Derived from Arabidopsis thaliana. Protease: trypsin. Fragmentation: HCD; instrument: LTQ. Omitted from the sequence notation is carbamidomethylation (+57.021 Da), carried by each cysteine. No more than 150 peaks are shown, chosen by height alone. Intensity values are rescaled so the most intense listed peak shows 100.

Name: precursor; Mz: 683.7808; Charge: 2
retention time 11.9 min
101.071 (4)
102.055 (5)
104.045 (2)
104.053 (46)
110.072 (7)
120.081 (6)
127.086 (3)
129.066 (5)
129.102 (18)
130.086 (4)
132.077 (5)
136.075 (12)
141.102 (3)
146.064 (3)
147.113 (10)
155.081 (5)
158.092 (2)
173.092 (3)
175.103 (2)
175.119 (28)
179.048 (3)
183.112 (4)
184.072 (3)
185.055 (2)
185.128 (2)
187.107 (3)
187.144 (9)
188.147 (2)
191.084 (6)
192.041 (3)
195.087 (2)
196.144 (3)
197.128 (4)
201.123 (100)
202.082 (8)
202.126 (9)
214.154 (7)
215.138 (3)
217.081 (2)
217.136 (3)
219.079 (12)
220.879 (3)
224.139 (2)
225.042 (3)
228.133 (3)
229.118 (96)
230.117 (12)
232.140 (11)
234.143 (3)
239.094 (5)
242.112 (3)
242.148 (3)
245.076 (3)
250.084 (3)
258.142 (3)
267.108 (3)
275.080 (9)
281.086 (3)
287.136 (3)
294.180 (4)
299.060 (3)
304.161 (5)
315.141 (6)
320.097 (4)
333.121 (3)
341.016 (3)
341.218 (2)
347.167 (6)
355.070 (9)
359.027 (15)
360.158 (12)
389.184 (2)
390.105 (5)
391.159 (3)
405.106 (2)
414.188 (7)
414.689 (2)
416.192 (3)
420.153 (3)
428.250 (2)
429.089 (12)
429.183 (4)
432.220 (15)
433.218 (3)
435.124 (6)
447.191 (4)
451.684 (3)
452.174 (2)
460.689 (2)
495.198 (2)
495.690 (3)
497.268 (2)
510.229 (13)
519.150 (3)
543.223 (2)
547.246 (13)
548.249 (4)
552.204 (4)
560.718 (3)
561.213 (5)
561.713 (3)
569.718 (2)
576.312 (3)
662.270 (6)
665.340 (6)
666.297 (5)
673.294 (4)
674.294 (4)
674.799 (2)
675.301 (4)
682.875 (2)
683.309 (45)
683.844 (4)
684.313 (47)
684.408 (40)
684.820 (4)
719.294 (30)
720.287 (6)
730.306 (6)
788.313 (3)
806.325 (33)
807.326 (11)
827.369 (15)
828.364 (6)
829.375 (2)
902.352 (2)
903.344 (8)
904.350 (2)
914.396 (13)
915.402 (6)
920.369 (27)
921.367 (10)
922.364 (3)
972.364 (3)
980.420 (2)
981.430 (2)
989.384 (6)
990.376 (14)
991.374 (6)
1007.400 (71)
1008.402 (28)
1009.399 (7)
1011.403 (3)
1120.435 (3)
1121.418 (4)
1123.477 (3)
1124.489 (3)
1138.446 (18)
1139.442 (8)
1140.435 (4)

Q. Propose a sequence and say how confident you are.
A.
1. DLMSNSGDDQER (secure)

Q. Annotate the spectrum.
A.
175.119: y1
304.161: y2
432.220: y3
547.246: y4
662.270: y5
719.294: y6
806.325: y7
920.369: y8
460.689: y8++
1007.400: y9
1138.446: y10
569.718: y10++
229.118: b2
360.158: b3
447.191: b4
158.092: y1-NH3
287.136: y2-NH3
788.313: y7-H2O
902.352: y8-H2O
903.344: y8-NH3
451.684: y8-H2O++
452.174: y8-NH3++
989.384: y9-H2O
990.376: y9-NH3
495.198: y9-H2O++
495.690: y9-NH3++
1120.435: y10-H2O
1121.418: y10-NH3
560.718: y10-H2O++
561.213: y10-NH3++
429.183: b4-H2O
543.223: b5-H2O
201.123: a2
184.072: internal-SN-H2O
191.084: internal-MS-CO
202.082: internal-SN
219.079: internal-MS
333.121: internal-MSN
420.153: internal-MSNS
101.071: imm Q
102.055: imm E
104.053: imm M
202.126: a2 isotope
548.249: y4 isotope
561.713: y10-NH3++ isotope
807.326: y7 isotope
904.350: y8-NH3 isotope
921.367: y8 isotope
922.364: y8 2nd isotope
991.374: y9-NH3 isotope
1008.402: y9 isotope
1009.399: y9 2nd isotope
1139.442: y10 isotope

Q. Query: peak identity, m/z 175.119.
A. m/z 175.119 corresponds to y1, i.e. the last residue (R), charge 1+.